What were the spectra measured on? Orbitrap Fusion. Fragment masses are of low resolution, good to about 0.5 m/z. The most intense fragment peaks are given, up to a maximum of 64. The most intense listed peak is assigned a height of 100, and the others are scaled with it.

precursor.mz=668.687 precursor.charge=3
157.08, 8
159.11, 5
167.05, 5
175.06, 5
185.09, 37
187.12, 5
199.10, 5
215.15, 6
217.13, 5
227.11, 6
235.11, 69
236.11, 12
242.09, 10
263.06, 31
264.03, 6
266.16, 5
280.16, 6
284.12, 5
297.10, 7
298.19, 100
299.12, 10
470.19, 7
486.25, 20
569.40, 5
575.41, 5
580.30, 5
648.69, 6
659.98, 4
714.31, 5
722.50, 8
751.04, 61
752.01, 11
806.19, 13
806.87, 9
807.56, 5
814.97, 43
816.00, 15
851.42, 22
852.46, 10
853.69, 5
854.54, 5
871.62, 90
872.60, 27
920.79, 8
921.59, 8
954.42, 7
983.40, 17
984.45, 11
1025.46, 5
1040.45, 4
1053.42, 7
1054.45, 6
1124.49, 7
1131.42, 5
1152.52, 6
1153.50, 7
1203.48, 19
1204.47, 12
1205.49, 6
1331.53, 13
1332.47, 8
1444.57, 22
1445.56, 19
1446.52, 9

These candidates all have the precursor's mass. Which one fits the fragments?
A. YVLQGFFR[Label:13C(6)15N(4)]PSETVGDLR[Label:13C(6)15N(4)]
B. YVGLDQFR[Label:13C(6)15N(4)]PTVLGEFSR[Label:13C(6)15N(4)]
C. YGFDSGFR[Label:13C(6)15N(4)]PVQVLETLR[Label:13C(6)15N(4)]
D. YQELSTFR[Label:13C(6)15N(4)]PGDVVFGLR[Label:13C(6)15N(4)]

A, i.e. YVLQGFFR[Label:13C(6)15N(4)]PSETVGDLR[Label:13C(6)15N(4)]. Count the b and y ions that match: 16 for A, 4 for B, 4 for C and 8 for D.

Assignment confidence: 99%
Ion assignments:
298.19 → y2
871.62 → y15++
235.11 → a2
751.04 → y13++
814.97 → y14++
185.09 → y1
263.06 → b2
486.25 → b4-H2O
983.40 → y9
806.19 → y14-H2O++ or y14-NH3++
984.45 → y9 iso1
722.50 → y12++
470.19 → y4
648.69 → y11++
280.16 → y2-H2O
569.40 → y5
167.05 → y1-H2O